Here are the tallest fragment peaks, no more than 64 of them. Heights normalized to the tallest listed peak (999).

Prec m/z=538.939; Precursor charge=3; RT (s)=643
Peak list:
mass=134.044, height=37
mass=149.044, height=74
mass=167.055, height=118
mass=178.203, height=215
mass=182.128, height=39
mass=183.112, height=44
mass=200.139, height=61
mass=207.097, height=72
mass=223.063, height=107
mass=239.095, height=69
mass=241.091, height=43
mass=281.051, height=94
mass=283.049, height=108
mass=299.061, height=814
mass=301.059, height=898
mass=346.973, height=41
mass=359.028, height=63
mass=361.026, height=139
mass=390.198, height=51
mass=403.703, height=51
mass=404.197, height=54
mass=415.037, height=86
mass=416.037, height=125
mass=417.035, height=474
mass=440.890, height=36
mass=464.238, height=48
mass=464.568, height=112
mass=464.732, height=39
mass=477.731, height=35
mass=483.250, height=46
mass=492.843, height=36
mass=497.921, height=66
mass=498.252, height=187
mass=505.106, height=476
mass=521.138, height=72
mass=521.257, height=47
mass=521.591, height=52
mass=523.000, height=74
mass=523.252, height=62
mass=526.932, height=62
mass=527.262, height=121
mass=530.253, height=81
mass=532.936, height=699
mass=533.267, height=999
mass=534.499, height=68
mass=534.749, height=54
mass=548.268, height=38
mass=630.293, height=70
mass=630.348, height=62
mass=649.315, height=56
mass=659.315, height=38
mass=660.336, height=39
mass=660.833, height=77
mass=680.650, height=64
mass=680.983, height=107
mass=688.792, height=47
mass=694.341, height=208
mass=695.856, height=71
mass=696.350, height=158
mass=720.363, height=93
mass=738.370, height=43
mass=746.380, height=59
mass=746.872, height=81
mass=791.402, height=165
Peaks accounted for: {"y2 +TS": 207.097, "y7": 720.363, "y8 +A": 791.402, "y9 2+ +H": 464.732, "y10 2+ +M": 530.253, "y12 2+ +AE": 630.293, "y13 2+ +K": 694.341, "b7-H2O 2+": 403.703, "b7-NH3 2+": 404.197, "b12-H2O 2+": 660.336, "b12-NH3 2+": 660.833, "b13-H2O 2+": 695.856, "b13-NH3 2+": 696.350, "b14-H2O 2+": 746.380, "b14-NH3 2+": 746.872, "a2": 200.139, "precursor-H2O 3+": 532.936, "precursor-NH3 3+": 533.267}
Best candidate: QVKAEMHAQRSAATS
Estimated probability: 99%
Lower-ranked matches: none
Explained intensity: 35%; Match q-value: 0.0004; From protein: Anaerobic nitrite reductase GLB0 (GLB0, Q9M630); Residues: 166-180; Precursor neutral mass: 1613.795 Da

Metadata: The sample is from Physcomitrium patens. Conditions of this sample: material: gametophore; extract: endogenous peptides. Data were acquired on peptides that had not been treated with a protease. Precursors were fragmented using HCD; instrument: Q Exactive HF.